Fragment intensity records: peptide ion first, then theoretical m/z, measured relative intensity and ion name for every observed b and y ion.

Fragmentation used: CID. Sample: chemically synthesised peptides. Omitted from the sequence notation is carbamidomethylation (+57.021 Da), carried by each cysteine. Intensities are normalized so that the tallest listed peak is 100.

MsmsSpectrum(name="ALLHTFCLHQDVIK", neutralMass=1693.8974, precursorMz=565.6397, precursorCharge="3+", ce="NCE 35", peaks=[(699.353, 100, "y11 2+"), (755.895, 70, "y12 2+"), (718.361, 54, "b12 2+"), (630.824, 43, "y10 2+"), (668.827, 33, "b11 2+"), (774.903, 32, "b13 2+"), (547.284, 21, "b9 2+"), (739.410, 16, "y6"), (602.351, 15, "y5"), (359.265, 14, "y3"), (580.300, 13, "y9 2+"), (435.271, 9, "b4"), (536.319, 9, "b5"), (185.128, 8, "b2"), (370.208, 8, "y6 2+"), (506.766, 6, "y8 2+"), (611.313, 5, "b10 2+"), (956.502, 5, "b8"), (298.213, 4, "b3"), (474.292, 4, "y4"), (683.388, 4, "b6"), (843.418, 4, "b7"), (852.494, 4, "y7"), (1159.593, 4, "y9"), (260.197, 3, "y2"), (1012.524, 3, "y8"), (1260.641, 3, "y10"), (422.213, 2, "b7 2+"), (426.751, 2, "y7 2+"), (1093.561, 2, "b9"), (478.755, 1, "b8 2+"), (812.437, 1, "y13 2+")])

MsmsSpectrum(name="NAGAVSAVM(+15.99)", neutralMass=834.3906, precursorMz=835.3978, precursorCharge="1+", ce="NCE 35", peaks=[(670.352, 100, "b8"), (423.191, 45, "y4"), (571.283, 39, "b7"), (650.318, 18, "y7"), (522.259, 16, "y5"), (413.214, 13, "b5"), (500.246, 9, "b6"), (265.122, 8, "y2"), (721.355, 8, "y8"), (314.146, 5, "b4"), (593.296, 5, "y6"), (336.159, 3, "y3")])

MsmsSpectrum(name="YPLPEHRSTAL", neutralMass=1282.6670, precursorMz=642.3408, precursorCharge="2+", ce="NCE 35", peaks=[(910.474, 100, "y8"), (512.283, 40, "y9 2+"), (455.741, 33, "y8 2+"), (560.809, 24, "y10 2+"), (576.793, 17, "b10 2+"), (684.379, 16, "y6"), (261.123, 15, "b2"), (374.207, 15, "b3"), (1023.558, 14, "y9"), (447.235, 6, "b7 2+"), (541.275, 6, "b9 2+"), (600.303, 6, "b5"), (547.320, 5, "y5"), (813.421, 5, "y7"), (490.751, 3, "b8 2+"), (737.362, 2, "b6"), (893.463, 2, "b7"), (342.693, 1, "y6 2+"), (407.214, 1, "y7 2+")])

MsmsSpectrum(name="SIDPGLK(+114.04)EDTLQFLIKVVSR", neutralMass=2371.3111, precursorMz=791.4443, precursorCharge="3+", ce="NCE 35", peaks=[(895.512, 100, "y14 2+"), (957.023, 100, "b16 2+"), (1029.091, 100, "y17 2+"), (1086.605, 100, "y18 2+"), (774.443, 83, "y13 2+"), (701.467, 50, "y6"), (588.383, 33, "y5"), (652.408, 33, "y11 2+"), (709.922, 33, "y12 2+"), (952.054, 33, "y15 2+"), (316.150, 17, "b3"), (460.288, 17, "y4"), (583.309, 17, "b6"), (706.357, 17, "b12 2+"), (779.891, 17, "b13 2+"), (814.551, 17, "y7"), (980.565, 17, "y16 2+")])

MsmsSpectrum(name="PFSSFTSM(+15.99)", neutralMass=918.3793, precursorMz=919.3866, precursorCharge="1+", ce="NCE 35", peaks=[(667.309, 100, "b6"), (754.341, 96, "b7"), (566.261, 87, "b5"), (675.265, 60, "y6"), (332.160, 38, "b3"), (588.233, 32, "y5"), (501.201, 30, "y4"), (354.133, 23, "y3"), (419.193, 21, "b4"), (822.334, 13, "y7")])

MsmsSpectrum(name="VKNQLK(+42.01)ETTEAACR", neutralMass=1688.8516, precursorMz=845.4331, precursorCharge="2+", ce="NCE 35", peaks=[(1107.510, 100, "y9"), (937.404, 83, "y8"), (808.362, 64, "y7"), (1220.594, 46, "y10"), (1462.695, 34, "y12"), (477.224, 33, "y4"), (1348.653, 30, "y11"), (707.314, 28, "y6"), (753.462, 27, "b6"), (1213.642, 22, "b10"), (606.266, 18, "y5"), (583.356, 17, "b5"), (795.899, 15, "y13 2+"), (406.187, 12, "y3"), (731.851, 12, "y12 2+"), (882.504, 12, "b7"), (1284.679, 12, "b11"), (469.206, 11, "y8 2+"), (983.552, 9, "b8"), (1355.717, 9, "b12"), (335.150, 8, "y2"), (342.214, 8, "b3"), (554.259, 7, "y9 2+"), (1084.600, 6, "b9"), (1515.747, 6, "b13"), (470.272, 5, "b4"), (607.325, 4, "b10 2+"), (642.843, 4, "b11 2+"), (441.756, 2, "b7 2+"), (492.280, 2, "b8 2+"), (610.801, 2, "y10 2+"), (674.830, 1, "y11 2+"), (678.362, 1, "b12 2+"), (758.377, 1, "b13 2+")])

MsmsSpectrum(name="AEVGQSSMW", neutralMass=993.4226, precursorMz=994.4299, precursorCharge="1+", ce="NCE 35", peaks=[(790.340, 100, "b8"), (794.350, 68, "y7"), (695.282, 26, "y6"), (659.299, 25, "b7"), (572.267, 24, "b6"), (485.235, 17, "b5"), (638.260, 7, "y5"), (357.177, 5, "b4"), (510.202, 4, "y4"), (300.155, 3, "b3"), (336.138, 3, "y2"), (923.393, 3, "y8"), (423.170, 1, "y3")])

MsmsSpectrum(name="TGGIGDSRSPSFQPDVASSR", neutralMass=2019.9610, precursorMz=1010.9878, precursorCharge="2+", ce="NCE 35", peaks=[(760.876, 100, "y14 2+"), (519.289, 23, "y5"), (1502.687, 21, "b15"), (1190.580, 8, "y11"), (751.847, 7, "b15 2+"), (731.368, 6, "y7"), (1277.612, 6, "y12"), (1290.607, 6, "b13"), (931.953, 5, "y18 2+"), (744.363, 3, "b8"), (831.396, 2, "b9"), (859.427, 2, "y8"), (1162.549, 2, "b12"), (501.230, 1, "b6"), (1601.755, 1, "b16")])

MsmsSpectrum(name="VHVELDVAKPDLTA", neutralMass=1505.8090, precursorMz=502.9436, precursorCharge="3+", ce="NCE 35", peaks=[(709.388, 100, "b13 2+"), (658.864, 63, "b12 2+"), (693.357, 13, "b6"), (396.716, 11, "b7 2+"), (237.135, 9, "b2"), (863.462, 9, "b8"), (715.398, 7, "y7"), (792.425, 7, "b7"), (191.103, 5, "y2"), (432.235, 5, "b8 2+"), (602.322, 5, "b11 2+"), (644.361, 5, "y6"), (516.266, 4, "y5"), (407.737, 3, "y8 2+"), (465.246, 3, "b4"), (578.330, 3, "b5"), (336.203, 2, "b3"), (347.182, 2, "b6 2+")])

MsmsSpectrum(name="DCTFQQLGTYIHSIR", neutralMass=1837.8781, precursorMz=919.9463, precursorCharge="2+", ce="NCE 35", peaks=[(889.489, 100, "y7"), (862.433, 63, "y14 2+"), (946.510, 63, "y8"), (1059.595, 31, "y9"), (512.294, 27, "y4"), (893.382, 24, "b7"), (1187.653, 22, "y10"), (788.441, 20, "y6"), (625.378, 18, "y5"), (782.418, 15, "y13 2+"), (1315.712, 12, "y11"), (1464.658, 11, "b12"), (375.235, 10, "y3"), (776.348, 9, "b13 2+"), (832.891, 9, "b14 2+"), (780.298, 8, "b6"), (731.894, 6, "y12 2+"), (732.832, 6, "b12 2+"), (658.359, 5, "y11 2+"), (1051.451, 5, "b9"), (1214.515, 5, "b10"), (1664.774, 5, "b14"), (377.113, 4, "b3"), (652.240, 4, "b5"), (1327.599, 4, "b11"), (288.203, 3, "y2"), (524.181, 3, "b4"), (950.404, 3, "b8"), (594.330, 2, "y10 2+"), (1462.780, 2, "y12"), (1551.690, 2, "b13"), (276.065, 1, "b2"), (473.759, 1, "y8 2+")])

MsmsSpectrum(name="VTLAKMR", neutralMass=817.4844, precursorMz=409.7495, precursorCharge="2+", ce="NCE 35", peaks=[(309.691, 100, "y5 2+"), (360.215, 91, "y6 2+"), (618.376, 80, "y5"), (505.292, 53, "y4"), (434.254, 24, "y3"), (201.123, 20, "b2"), (306.159, 14, "y2"), (719.423, 9, "y6"), (385.245, 7, "b4"), (175.119, 4, "y1"), (314.207, 4, "b3"), (644.380, 3, "b6"), (513.340, 2, "b5"), (253.149, 1, "y4 2+"), (322.694, 1, "b6 2+")])

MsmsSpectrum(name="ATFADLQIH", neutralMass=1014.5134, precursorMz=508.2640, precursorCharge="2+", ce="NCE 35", peaks=[(422.222, 100, "y7 2+"), (843.436, 59, "y7"), (625.330, 53, "y5"), (696.367, 43, "y6"), (391.198, 20, "b4"), (397.219, 14, "y3"), (619.309, 11, "b6"), (173.092, 10, "b2"), (269.161, 9, "y2"), (472.745, 9, "y8 2+"), (320.160, 7, "b3"), (747.367, 6, "b7"), (860.451, 6, "b8"), (156.077, 4, "y1")])

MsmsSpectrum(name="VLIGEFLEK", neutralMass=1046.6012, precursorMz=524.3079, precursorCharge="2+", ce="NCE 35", peaks=[(835.456, 100, "y7"), (722.372, 43, "y6"), (213.160, 37, "b2"), (418.232, 19, "y7 2+"), (326.244, 8, "b3"), (512.308, 6, "b5"), (665.350, 5, "y5"), (901.503, 5, "b8"), (389.239, 4, "y3"), (536.308, 4, "y4"), (772.460, 4, "b7"), (276.155, 3, "y2"), (474.774, 3, "y8 2+"), (383.265, 2, "b4"), (659.376, 2, "b6"), (948.540, 2, "y8")])

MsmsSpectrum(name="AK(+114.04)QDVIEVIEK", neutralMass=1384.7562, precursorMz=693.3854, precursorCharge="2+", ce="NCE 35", peaks=[(1072.589, 100, "y9"), (944.530, 48, "y8"), (730.435, 39, "y6"), (657.867, 36, "y10 2+"), (617.350, 28, "y5"), (314.182, 22, "b2"), (656.336, 21, "b5"), (389.239, 20, "y3"), (829.503, 20, "y7"), (997.531, 20, "b8"), (488.308, 19, "y4"), (442.241, 18, "b3"), (769.420, 16, "b6"), (1110.615, 15, "b9"), (898.463, 10, "b7"), (276.155, 8, "y2"), (557.268, 8, "b4"), (1239.658, 8, "b10"), (328.672, 2, "b5 2+"), (415.255, 2, "y7 2+"), (555.811, 2, "b9 2+"), (385.214, 1, "b6 2+"), (499.269, 1, "b8 2+"), (536.798, 1, "y9 2+"), (620.333, 1, "b10 2+")])